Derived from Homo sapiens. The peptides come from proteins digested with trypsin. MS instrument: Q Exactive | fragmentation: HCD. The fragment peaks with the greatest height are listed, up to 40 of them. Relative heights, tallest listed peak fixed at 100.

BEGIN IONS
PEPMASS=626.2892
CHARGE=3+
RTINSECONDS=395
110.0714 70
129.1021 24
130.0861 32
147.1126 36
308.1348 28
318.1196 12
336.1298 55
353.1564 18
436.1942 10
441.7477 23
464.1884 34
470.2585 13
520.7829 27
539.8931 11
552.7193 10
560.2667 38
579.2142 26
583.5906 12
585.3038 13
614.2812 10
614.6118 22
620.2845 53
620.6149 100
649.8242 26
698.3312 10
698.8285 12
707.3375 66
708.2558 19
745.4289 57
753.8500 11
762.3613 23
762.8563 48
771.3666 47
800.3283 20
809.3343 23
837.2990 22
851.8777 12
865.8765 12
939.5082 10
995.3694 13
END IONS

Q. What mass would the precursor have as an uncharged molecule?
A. 1875.846 Da; that is (m/z − 1.00728) times 3.

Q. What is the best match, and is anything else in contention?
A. (-17.03)-QSHQDEETGHGQRGSIK
Posterior probability: 99%

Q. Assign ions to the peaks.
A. 110.0714 -> immonium H, 129.1021 -> y1-H2O, 130.0861 -> y1-NH3, 147.1126 -> y1, 308.1348 -> a3, 318.1196 -> b3-H2O, 336.1298 -> b3, 353.1564 -> internal SHQ, 436.1942 -> a4, 441.7477 -> y8++, 464.1884 -> b4, 470.2585 -> y9++, 520.7829 -> y10++, 560.2667 -> y15+++, 579.2142 -> b5, 585.3038 -> y11++, 620.2845 -> parent-H2O+++, 620.6149 -> parent-NH3+++, 649.8242 -> y12++, 698.3312 -> y13-H2O++, 698.8285 -> y13-NH3++, 707.3375 -> y13++, 708.2558 -> b6, 745.4289 -> y7, 762.3613 -> y14-H2O++, 762.8563 -> y14-NH3++, 771.3666 -> y14++, 800.3283 -> b15-H2O++, 809.3343 -> b15++, 837.2990 -> b7, 865.8765 -> b16++, 939.5082 -> y9, 995.3694 -> b9